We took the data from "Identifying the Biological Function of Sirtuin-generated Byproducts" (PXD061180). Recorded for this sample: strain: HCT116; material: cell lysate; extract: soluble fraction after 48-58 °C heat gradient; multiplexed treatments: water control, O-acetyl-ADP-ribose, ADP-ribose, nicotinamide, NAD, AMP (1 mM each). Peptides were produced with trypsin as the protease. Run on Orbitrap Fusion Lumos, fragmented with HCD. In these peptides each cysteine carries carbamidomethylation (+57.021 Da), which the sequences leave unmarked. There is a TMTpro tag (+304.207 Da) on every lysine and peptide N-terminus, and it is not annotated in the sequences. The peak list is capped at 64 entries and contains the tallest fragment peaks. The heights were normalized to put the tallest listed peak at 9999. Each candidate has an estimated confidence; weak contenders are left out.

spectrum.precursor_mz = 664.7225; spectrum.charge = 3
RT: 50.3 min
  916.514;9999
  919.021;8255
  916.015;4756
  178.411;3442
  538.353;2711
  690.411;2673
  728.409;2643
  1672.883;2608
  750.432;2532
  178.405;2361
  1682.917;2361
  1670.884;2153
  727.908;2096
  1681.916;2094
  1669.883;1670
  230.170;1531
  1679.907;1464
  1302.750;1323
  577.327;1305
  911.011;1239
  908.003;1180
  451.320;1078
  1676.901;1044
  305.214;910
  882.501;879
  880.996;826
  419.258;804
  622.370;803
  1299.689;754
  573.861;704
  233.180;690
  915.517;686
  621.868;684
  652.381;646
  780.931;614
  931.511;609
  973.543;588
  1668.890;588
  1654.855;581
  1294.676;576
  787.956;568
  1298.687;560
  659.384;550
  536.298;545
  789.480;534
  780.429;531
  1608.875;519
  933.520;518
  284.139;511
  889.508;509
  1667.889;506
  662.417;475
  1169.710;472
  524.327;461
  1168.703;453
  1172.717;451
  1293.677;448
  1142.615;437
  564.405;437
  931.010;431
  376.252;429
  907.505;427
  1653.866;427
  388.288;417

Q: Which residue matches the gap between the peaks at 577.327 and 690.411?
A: A difference of 113.084 is observed; it matches leucine or isoleucine (L/I), residue mass 113.084.

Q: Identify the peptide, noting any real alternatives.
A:
* NGTLPWLRPDSK - secure

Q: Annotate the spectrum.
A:
305.214 → intact tag
419.258 → b1
451.320 → y1
538.353 → y2
577.327 → b3
621.868 → b8++
622.370 → b8++ 13C
662.417 → a4
690.411 → b4
727.908 → b10++
728.409 → b10++ 13C
750.432 → y4
889.508 → y5-NH3
973.543 → b6
1302.750 → y8

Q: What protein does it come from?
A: S-adenosylmethionine synthase isoform type-2 (MAT2A, P31153), residues 170 to 181.

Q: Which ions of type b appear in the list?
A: b1, b3, b4, b6, b8 and b10.

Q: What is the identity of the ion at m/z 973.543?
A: m/z 973.543 represents b6, namely the first 6 residues (NGTLPW), charge 1+.